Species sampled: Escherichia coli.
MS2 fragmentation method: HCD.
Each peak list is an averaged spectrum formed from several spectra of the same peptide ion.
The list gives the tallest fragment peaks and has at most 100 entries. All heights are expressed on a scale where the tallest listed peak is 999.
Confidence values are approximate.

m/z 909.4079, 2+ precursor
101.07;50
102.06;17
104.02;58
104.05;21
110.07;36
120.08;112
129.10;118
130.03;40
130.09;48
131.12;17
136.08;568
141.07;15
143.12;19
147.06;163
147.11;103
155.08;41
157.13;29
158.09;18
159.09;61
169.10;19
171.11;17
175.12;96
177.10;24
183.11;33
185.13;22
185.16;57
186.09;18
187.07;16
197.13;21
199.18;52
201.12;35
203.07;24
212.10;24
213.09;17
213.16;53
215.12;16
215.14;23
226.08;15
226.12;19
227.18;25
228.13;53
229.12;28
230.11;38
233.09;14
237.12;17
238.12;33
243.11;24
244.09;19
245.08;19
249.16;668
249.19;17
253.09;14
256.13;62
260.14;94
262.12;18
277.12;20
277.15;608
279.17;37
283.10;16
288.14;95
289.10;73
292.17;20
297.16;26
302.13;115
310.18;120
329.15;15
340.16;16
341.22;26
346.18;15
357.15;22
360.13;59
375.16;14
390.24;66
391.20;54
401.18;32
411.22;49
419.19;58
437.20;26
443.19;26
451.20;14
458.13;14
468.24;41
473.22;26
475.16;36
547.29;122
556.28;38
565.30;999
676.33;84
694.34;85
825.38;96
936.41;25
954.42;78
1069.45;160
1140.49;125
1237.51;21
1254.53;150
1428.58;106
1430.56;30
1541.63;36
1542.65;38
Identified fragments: {"147.11": "y1 +K", "310.18": "y2 +Y", "411.22": "y3 +T", "468.24": "y4 +G", "565.30": "y5 +P", "694.34": "y6 +E", "825.38": "y7 +M", "954.42": "y8 +E", "1069.45": "y9 +D", "1140.49": "y10 +A", "1254.53": "y11 +N", "1428.58": "y12 +C[Propionamide]", "277.15": "b2 +YL", "390.24": "b3 +L", "129.10": "y1-H2O", "130.09": "y1-NH3", "292.17": "y2-H2O", "547.29": "y5-H2O", "676.33": "y6-H2O", "936.41": "y8-H2O", "1237.51": "y11-NH3", "249.16": "a2", "155.08": "internal PG", "158.09": "internal NA-CO", "186.09": "internal NA", "187.07": "internal AD", "199.18": "internal LL-CO", "227.18": "internal LL", "238.12": "internal PGT-H2O", "245.08": "internal DE", "256.13": "internal PGT", "260.14": "internal LC[Propionamide]-CO", "288.14": "internal LC[Propionamide]", "289.10": "internal C[Propionamide]N", "360.13": "internal C[Propionamide]NA", "419.19": "internal PGTY", "473.22": "internal LC[Propionamide]NA", "475.16": "internal C[Propionamide]NAD", "102.06": "immonium E", "104.05": "immonium M", "136.08": "immonium Y"}
Leading candidate: YLLC[Propionamide]NADEMEPGTYK (high, 99%)
Molecular formula: C79H120N18O27S2
Calculated monoisotopic mass: 1816.8012 Da
Bond coverage: 13 of 14
Protein: NADH-quinone oxidoreductase subunit F (nuoF, P31979)
Location: 86-100
Order not fixed by the main ion series: Y1-L2